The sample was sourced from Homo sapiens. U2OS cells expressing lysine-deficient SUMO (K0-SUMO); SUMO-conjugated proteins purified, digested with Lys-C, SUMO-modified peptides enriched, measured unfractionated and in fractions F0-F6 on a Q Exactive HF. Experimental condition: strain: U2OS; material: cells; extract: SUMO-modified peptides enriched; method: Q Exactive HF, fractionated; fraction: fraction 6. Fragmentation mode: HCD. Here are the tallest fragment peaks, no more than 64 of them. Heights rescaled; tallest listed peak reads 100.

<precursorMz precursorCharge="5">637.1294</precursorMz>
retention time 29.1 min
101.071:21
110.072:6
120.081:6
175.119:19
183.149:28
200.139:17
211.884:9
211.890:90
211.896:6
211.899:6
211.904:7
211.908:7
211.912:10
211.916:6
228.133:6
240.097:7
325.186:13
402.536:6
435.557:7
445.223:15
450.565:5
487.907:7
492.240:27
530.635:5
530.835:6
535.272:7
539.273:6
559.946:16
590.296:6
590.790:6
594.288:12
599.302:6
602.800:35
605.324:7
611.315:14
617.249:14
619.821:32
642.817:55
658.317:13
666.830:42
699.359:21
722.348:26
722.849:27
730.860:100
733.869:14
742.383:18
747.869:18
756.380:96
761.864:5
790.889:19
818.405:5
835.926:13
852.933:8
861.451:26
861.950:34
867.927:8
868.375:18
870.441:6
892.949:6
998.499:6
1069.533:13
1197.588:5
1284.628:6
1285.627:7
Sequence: QQRPGPHFQQQQPLNLSQAQQHITTDR [99%]
Modifications: none | Calculated monoisotopic mass: 3180.5925 Da | Bonds covered: 14 of 26 | Organism: Homo sapiens | Precursor neutral mass: 3180.611 Da | Residues whose order the peaks leave open: Q1-Q10, P13-L14, T24-D26
Identified fragments:
101.071:21 = a1
110.072:6 = imm. H
120.081:6 = imm. F
175.119:19 = y1
183.149:28 = unknown
200.139:17 = LN-CO internal
211.884:9 = unknown
211.890:90 = unknown
211.896:6 = unknown
211.899:6 = unknown
211.904:7 = unknown
211.908:7 = unknown
211.912:10 = unknown
211.916:6 = unknown
228.133:6 = LN internal
240.097:7 = b2-NH3
325.186:13 = PLN internal
402.536:6 = unknown
435.557:7 = unknown
445.223:15 = unknown
450.565:5 = unknown
487.907:7 = unknown
492.240:27 = y4
530.635:5 = unknown
530.835:6 = unknown
535.272:7 = y9++
539.273:6 = unknown
559.946:16 = unknown
590.296:6 = y10-H2O++
590.790:6 = y10-NH3++
594.288:12 = b10-NH3++
599.302:6 = y10++
602.800:35 = b10++
605.324:7 = y5
611.315:14 = unknown
617.249:14 = unknown
619.821:32 = unknown
642.817:55 = y11++
658.317:13 = b11-NH3++
666.830:42 = b11++
699.359:21 = y12++
722.348:26 = b12-NH3++
722.849:27 = b12-NH3++ iso1
730.860:100 = b12++
733.869:14 = unknown
742.383:18 = y6
747.869:18 = y13-NH3++
756.380:96 = y13++
761.864:5 = unknown
790.889:19 = unknown
818.405:5 = unknown
835.926:13 = b14++
852.933:8 = y15-NH3++
861.451:26 = y15++
861.950:34 = y15++ iso1
867.927:8 = unknown
868.375:18 = unknown
870.441:6 = y7
892.949:6 = b15++
998.499:6 = y8
1069.533:13 = y9
1197.588:5 = y10
1284.628:6 = y11
1285.627:7 = y11 iso1